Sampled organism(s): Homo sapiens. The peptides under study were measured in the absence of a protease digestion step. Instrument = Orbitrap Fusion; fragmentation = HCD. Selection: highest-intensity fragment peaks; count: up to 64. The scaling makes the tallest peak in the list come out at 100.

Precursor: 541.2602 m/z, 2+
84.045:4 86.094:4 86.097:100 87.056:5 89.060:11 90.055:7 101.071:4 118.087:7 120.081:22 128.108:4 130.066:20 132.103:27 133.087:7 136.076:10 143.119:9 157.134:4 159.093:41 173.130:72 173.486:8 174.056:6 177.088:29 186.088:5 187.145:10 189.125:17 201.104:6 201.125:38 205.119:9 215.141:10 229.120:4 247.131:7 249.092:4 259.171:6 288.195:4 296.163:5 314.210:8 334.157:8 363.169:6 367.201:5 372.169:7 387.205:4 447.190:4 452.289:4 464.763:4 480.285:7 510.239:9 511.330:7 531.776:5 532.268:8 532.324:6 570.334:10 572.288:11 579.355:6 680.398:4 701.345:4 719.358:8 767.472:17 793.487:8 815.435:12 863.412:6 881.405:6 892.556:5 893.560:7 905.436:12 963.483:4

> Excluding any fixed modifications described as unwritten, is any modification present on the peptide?
No, nothing to report.

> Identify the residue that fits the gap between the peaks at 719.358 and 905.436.
The interval measures 186.078 and matches tryptophan (W), residue mass 186.079.

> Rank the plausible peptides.
  SLWGQFWSA: 99%

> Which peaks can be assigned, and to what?
84.045 → imm. Q-17
86.097 → imm. L/I
90.055 → y1
101.071 → imm. Q
120.081 → imm. F
159.093 → imm. W
173.130 → a2
177.088 → y2
186.088 → int. GQ
201.125 → b2
334.157 → int. FW
363.169 → y3
372.169 → int. WGQ
387.205 → b3
510.239 → y4
572.288 → b5
701.345 → b6-18
719.358 → b6
881.405 → y7
905.436 → b7